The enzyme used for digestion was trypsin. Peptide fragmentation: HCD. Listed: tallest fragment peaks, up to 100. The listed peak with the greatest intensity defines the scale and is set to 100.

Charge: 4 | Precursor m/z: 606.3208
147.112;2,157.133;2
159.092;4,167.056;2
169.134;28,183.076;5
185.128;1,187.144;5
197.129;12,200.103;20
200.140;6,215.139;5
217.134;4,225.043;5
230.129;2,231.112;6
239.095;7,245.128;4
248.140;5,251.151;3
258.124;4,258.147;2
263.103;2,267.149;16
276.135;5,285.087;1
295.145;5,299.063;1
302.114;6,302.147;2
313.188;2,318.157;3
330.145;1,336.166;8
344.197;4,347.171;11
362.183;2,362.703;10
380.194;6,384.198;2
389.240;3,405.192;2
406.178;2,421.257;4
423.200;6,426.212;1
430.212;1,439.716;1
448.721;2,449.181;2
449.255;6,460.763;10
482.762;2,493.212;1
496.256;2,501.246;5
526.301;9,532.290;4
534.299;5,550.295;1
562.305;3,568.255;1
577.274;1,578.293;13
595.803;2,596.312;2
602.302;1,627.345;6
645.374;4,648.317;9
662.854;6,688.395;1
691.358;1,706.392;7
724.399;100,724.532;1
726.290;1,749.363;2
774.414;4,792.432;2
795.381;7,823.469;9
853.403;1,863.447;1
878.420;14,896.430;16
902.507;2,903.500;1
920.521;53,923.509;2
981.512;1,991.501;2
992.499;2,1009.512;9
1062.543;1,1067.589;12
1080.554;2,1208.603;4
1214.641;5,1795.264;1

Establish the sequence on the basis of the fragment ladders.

With a charge of 4+, the precursor at m/z 606.3208 amounts to 2421.254 Da as a neutral molecule.

y series from the C-terminal end, starting value H2O + H+ (19.018):
y1 147.112: +128.094 = K
y3 389.240: +242.128 = a gap (could be E + L/I, or K + N, in either order)
y4 526.301: +137.061 = H
y5 627.345: +101.044 = T
y6 724.399: +97.054 = P
y7 823.469: +99.070 = V
y8 920.521: +97.052 = P
y9 1067.589: +147.068 = F
y10 1214.641: +147.052 = F
Final y -> MH+: 1207.62 = a gap of unknown composition

With a proton (1.007) as the starting point, the b ladder from the N-terminus reads:
b2 200.140: +199.133 = a gap (could be A + K, in either order)
b4 501.246: +301.106 = a gap (could be D + W, in either order)
b5 648.317: +147.071 = F
b6 795.381: +147.064 = F
b7 896.430: +101.049 = T
b8 1009.512: +113.082 = L/I
b9 1080.554: +71.042 = A
b10 1208.603: +128.049 = Q

Sequence with mass gaps: (199.133 Da)(301.106 Da)FFTLAQFFPVPTH(242.128 Da)K. Mass does not tell L from I, so L stands for either.

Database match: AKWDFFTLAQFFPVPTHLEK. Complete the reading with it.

The gap of 199.133 is AK, calculated 199.132.
The gap of 301.106 is WD, calculated 301.106.
The gap of 242.128 is LE, calculated 242.127.
Its calculated mass is 2421.252 Da, and the precursor gives 2421.254.

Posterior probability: 0.99
What each peak is:
y1	147.112
y3	389.240
y4	526.301
y5	627.345
y6	724.399
y6²⁺	362.703
y7	823.469
y8	920.521
y8²⁺	460.763
y9	1067.589
y9²⁺	534.299
y10	1214.641
b2	200.140
b4	501.246
b5	648.317
b6	795.381
b7	896.430
b7²⁺	448.721
b8	1009.512
b9	1080.554
b10	1208.603
y2-H2O	258.147
y6-H2O	706.392
y8-H2O	902.507
y8-NH3	903.500
y11-H2O²⁺	662.854
b7-H2O	878.420
b7-H2O²⁺	439.716
b8-H2O	991.501
b8-NH3	992.499
b8-H2O²⁺	496.256
b9-H2O	1062.543
b10-H2O²⁺	595.803
internal-LA-CO	157.133
internal-PV-CO	169.134
internal-LA	185.128
internal-TL-CO	187.144
internal-PV	197.129
internal-AQ	200.103
internal-TL	215.139
internal-FP-CO	217.134
internal-FP	245.128
internal-QF-CO	248.140
internal-HL	251.151
internal-DF	263.103
internal-FF-CO	267.149
internal-QF	276.135
internal-FF	295.145
internal-WD	302.114
internal-LAQ	313.188
internal-PTH-H2O	318.157
internal-PTH	336.166
internal-FPV	344.197
internal-AQF	347.171
internal-HLE-H2O	362.183
internal-HLE	380.194
internal-QFF	423.200
internal-KWD	430.212
internal-WDF	449.181
internal-PTHL	449.255
internal-PVPTH	532.290
internal-KWDF	577.274
internal-PTHLE	578.293
internal-PVPTHL	645.374
W immonium	159.092